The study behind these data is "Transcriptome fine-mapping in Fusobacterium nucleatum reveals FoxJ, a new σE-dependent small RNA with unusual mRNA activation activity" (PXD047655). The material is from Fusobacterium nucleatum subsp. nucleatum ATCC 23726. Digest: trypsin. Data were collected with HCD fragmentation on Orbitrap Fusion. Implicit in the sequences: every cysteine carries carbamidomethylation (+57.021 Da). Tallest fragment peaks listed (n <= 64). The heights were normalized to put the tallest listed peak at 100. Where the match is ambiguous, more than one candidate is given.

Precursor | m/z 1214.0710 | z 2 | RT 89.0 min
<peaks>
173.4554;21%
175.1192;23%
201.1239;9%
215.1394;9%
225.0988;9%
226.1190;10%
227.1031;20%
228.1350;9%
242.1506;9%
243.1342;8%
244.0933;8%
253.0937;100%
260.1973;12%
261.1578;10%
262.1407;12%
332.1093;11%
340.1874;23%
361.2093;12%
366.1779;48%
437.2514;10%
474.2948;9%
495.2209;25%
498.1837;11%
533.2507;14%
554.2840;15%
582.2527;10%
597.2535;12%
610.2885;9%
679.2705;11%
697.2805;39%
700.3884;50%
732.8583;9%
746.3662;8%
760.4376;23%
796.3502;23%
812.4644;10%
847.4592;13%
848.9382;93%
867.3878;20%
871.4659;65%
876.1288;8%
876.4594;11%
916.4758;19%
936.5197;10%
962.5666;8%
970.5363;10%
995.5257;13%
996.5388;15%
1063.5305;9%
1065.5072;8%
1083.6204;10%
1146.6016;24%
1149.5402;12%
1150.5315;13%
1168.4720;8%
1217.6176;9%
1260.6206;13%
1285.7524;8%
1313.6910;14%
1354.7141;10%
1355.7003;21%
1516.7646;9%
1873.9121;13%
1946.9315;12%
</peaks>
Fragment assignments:
ion	m/z
y2	262.14
y3	361.21
y4	474.29
y6	700.39
y7	847.46
b2	253.09
b3	366.18
b4	495.22
b5	582.25
b6	697.28
b7	796.35
b8	867.39
b11	1168.47
b6-H2O	679.27
a2	225.10
ESD internal	332.11
PEI internal	340.19
PEIVD internal	554.28
Hits:
1) DHIESDVAN(+0.98)DAINANFPEIVDK [0.85]
2) something else [0.15]
Calculated monoisotopic mass: 2426.1238 Da
Precursor error: +1.5 ppm
Bonds covered: 13 of 21
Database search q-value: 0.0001
From protein: Trigger factor (tig, Q8R5Z2)
Order not shown by the fragments: D1-H2, N9-A11, I12-N15, P17-E18, D21-K22